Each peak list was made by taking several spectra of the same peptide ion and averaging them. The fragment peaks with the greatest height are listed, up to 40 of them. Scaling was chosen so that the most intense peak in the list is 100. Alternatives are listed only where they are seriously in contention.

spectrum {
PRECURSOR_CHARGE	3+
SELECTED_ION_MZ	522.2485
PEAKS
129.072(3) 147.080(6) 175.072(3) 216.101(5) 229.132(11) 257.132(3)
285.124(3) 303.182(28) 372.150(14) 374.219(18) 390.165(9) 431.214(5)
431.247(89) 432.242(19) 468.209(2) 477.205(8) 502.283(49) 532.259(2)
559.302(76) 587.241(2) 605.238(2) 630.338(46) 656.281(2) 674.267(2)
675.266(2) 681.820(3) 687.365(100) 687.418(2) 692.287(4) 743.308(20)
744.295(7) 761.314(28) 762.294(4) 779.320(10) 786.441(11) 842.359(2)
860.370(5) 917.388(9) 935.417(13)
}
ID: SSSQSQSSVGAGAGAGAR (very strong)
Theoretical neutral mass: 1563.7237 Da | Matched intensity: 89% | Bond coverage: 13 of 17 | Order not shown by the fragments: S3-Q4, G16-R18
Explained peaks: 147.080 (a2), 175.072 (b2), 216.101 (internal SQ), 229.132 (y2-NH3), 257.132 (internal GAGA), 303.182 (y3), 372.150 (b4-H2O), 374.219 (y4), 390.165 (b4), 431.247 (y5), 477.205 (b5), 502.283 (y6), 559.302 (y7), 587.241 (b6-H2O), 605.238 (b6), 630.338 (y8), 674.267 (b7-H2O), 675.266 (b7-NH3), 687.365 (y9), 692.287 (b7), 761.314 (b8-H2O), 762.294 (b8-NH3), 779.320 (b8), 786.441 (y10), 860.370 (b9-H2O), 917.388 (b10-H2O), 935.417 (b10)

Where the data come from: Sampled organism(s): Zea mays. Which fragmentation method? CID.